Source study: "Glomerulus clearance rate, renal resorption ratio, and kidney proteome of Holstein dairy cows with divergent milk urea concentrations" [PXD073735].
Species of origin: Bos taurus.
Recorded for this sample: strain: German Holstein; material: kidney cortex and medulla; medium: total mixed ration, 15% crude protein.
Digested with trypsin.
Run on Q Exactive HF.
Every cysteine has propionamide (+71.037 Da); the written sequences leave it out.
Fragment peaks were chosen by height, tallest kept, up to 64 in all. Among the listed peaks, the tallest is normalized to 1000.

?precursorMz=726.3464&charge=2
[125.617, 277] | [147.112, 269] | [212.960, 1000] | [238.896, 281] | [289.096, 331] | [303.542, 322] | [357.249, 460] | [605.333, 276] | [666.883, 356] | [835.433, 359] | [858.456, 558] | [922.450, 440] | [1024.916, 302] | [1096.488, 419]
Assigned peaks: 147.11 is y_1, 357.25 is y_3, 605.33 is y_5, 835.43 is y_7, 922.45 is y_8, 1096.49 is y_9, 858.46 is y_8-CH4SO
Proposed peptide: AGLNCSTETM[+15.9949]PIK [almost certain, 99%]
Modified residues: oxidation on M10 | Chemical formula: C59H102N16O22S2 | Calculated mass: 1450.6796 Da | Share of listed intensity explained: 49% | Species: Bos taurus | Order not fixed by the main ion series: A1-N4, T7-E8, T9-M10, P11-I12